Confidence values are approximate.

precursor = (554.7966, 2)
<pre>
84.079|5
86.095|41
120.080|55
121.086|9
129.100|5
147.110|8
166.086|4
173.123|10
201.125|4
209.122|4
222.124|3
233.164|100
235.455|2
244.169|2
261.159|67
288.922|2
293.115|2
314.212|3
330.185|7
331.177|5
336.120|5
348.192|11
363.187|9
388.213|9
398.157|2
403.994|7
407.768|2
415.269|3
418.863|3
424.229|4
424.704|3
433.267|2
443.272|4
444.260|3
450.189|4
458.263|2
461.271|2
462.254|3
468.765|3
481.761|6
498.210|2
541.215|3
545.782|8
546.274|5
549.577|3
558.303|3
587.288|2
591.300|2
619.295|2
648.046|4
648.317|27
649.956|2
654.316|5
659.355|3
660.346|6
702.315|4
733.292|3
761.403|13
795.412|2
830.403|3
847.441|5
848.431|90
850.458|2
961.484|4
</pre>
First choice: FISLGEVSEK
Chance of being right: 0.99
PTMs: none
Elemental formula: C50H81N11O17
Monoisotopic mass: 1107.5812 Da
Explained intensity: 73%
Cleavages seen: 7 of 9
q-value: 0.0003
Protein: Large ribosomal subunit protein uL13 (rpl13P, I3R8A4)
Position in protein: 129-138
Measured neutral mass: 1107.579 Da
Order taken from the database: F1-I2, S8-E9
Fragment ions: 84.079 imm(K-NH3), 86.095 imm(L/I), 120.080 imm(F), 147.110 y1, 201.125 IS internal, 233.164 a2, 261.159 b2, 330.185 b3-H2O, 348.192 b3, 363.187 y3, 461.271 b4, 462.254 y4, 545.782 p-H2O^2, 546.274 p-NH3^2, 591.300 y5, 648.317 y6, 761.403 y7, 848.431 y8

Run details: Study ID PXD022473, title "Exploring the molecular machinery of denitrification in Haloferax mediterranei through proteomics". Sampled organism(s): Haloferax mediterranei ATCC 33500. Sample conditions: strain: R-4 (ATCC 33500); material: membrane fraction (detergent micelles); genotype: wild type; treatment: anaerobic with 50 mM nitrate (denitrifying); time: 6 days anaerobic incubation; medium: 20% salt water with 0.5% yeast extract; extract: Triton X-100 solubilised membrane proteins; method: reversed-phase peptide LC, positive ESI QTOF, Auto MS/MS. Proteins were subjected to digestion with trypsin. Fragmented by CID.